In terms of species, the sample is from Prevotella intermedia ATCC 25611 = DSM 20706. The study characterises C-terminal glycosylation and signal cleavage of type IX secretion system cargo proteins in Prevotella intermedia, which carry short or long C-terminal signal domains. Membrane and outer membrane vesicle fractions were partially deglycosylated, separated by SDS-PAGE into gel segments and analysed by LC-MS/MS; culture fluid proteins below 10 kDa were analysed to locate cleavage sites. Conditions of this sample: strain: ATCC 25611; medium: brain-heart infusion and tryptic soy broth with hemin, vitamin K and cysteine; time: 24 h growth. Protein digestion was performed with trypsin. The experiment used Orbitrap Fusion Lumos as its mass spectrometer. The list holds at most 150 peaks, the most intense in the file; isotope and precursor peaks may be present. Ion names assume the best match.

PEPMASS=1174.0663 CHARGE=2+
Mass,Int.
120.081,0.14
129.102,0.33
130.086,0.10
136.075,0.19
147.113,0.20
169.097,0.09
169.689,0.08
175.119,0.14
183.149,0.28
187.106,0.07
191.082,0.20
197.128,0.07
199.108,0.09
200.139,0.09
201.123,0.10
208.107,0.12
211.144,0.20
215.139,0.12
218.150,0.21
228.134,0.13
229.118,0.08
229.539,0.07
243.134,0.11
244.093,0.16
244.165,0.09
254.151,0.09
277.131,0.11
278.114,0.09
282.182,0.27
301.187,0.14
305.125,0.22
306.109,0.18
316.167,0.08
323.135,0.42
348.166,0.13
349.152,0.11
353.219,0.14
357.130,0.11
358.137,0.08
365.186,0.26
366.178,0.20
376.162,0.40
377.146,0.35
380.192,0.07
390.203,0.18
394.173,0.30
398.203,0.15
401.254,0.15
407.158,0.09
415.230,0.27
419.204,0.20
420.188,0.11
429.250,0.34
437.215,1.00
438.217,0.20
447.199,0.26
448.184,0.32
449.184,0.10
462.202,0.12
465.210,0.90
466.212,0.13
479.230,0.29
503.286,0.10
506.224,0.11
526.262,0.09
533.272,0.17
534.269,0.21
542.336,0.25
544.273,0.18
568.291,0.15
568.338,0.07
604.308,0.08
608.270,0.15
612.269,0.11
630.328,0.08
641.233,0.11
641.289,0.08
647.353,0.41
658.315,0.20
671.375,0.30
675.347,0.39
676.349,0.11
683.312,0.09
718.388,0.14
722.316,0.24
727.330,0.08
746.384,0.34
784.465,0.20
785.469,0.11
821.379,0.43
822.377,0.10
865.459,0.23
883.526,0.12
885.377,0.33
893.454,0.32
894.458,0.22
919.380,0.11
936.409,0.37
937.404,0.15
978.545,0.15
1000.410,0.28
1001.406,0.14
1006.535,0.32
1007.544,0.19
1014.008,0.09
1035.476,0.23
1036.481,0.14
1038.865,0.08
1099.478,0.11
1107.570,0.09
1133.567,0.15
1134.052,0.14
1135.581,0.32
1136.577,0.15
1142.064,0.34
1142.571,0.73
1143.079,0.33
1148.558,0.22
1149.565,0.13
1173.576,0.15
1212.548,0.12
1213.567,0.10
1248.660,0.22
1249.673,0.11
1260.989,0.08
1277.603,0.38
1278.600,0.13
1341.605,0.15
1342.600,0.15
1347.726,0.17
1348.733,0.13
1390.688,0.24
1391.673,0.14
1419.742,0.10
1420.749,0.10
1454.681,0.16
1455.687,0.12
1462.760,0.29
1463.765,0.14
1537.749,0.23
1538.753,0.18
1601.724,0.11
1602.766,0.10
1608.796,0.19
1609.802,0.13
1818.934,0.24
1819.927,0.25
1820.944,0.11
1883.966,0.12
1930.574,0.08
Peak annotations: 147.113 [y1 +K]; 218.150 [y2 +A]; 365.186 [y3 +M[+15.9949]]; 479.230 [y4 +N]; 608.270 [y5 +E]; 722.316 [y6 +N]; 885.377 [y7 +Y]; 1000.410 [y8 +D]; 1099.478 [y9 +V]; 1212.548 [y10 +L]; 1341.605 [y11 +E]; 1454.681 [y12 +I]; 323.135 [b3 +KGD[+21.9819]]; 394.173 [b4 +A]; 465.210 [b5 +A]; 675.347 [b7 +PI]; 746.384 [b8 +A]; 893.454 [b9 +F]; 1006.535 [b10 +I]; 1135.581 [b11 +E]; 568.291 [b11²⁺]; 1248.660 [b12 +L]; 1347.726 [b13 +V]; 1462.760 [b14 +D]; 129.102 [y1-H2O]; 130.086 [y1-NH3]; 200.139 [y2-H2O]; 201.123 [y2-NH3]; 301.187 [y3-CH4SO]; 348.166 [y3-NH3]; 415.230 [y4-CH4SO]; 462.202 [y4-NH3]; 544.273 [y5-CH4SO]; 821.379 [y7-CH4SO]; 936.409 [y8-CH4SO]; 1035.476 [y9-CH4SO]; 1148.558 [y10-CH4SO]; 1277.603 [y11-CH4SO]; 1390.688 [y12-CH4SO]; 1537.749 [y13-CH4SO]; 1818.934 [y16-CH4SO]; 169.097 [b2-NH3]; 305.125 [b3-H2O]; 306.109 [b3-NH3]; 376.162 [b4-H2O]; 377.146 [b4-NH3]; 447.199 [b5-H2O]; 448.184 [b5-NH3]; 658.315 [b7-NH3]; 1608.796 [b15-NH3]; 366.178 [a4]; 437.215 [a5]; 647.353 [a7]; 718.388 [a8]; 865.459 [a9]; 978.545 [a10]; 1142.064 [precursor-CH4SO²⁺]; 183.149 [int PI-CO]; 211.144 [int PI]; 215.139 [int IE-CO]; 243.134 [int IE]; 244.093 [int NE]; 278.114 [int YN]; 282.182 [int API]; 353.219 [int AAPI]; 358.137 [int NEN]; 390.203 [int FIE]; 407.158 [int YNE]; 429.250 [int PIAF]; 503.286 [int FIEL]; 542.336 [int PIAFI]; 671.375 [int PIAFIE]; 120.081 [imm F]; 136.075 [imm Y]; 438.217 [a5 13C]; 449.184 [b5-NH3 13C]; 466.212 [b5 13C]; 676.349 [b7 13C]; 822.377 [y7-CH4SO 13C]; 894.458 [b9 13C]; 937.404 [y8-CH4SO 13C]; 1001.406 [y8 13C]; 1007.544 [b10 13C]; 1036.481 [y9-CH4SO 13C]; 1136.577 [b11 13C]; 1142.571 [precursor-CH4SO²⁺ 13C]; 1143.079 [precursor-CH4SO²⁺ 13C2]; 1149.565 [y10-CH4SO 13C]; 1249.673 [b12 13C]; 1278.600 [y11-CH4SO 13C]; 1342.600 [y11 13C]; 1348.733 [b13 13C]; 1455.687 [y12 13C]; 1463.765 [b14 13C]; 1538.753 [y13-CH4SO 13C]; 1609.802 [b15-NH3 13C]; 1819.927 [y16-CH4SO 13C]; 1820.944 [y16-CH4SO 13C2]
Leading candidate: KGDAAPIAFIELVDYNENM[+15.9949]AK plus a sodium ion in place of a proton (+21.982 Da), site not determined
Match confidence: fairly high
Protein: Large ribosomal subunit protein bL17 (rplQ, A0A2D3L617)
Residues: 104-124
Organism: Prevotella intermedia
Measured neutral mass: 2346.118 Da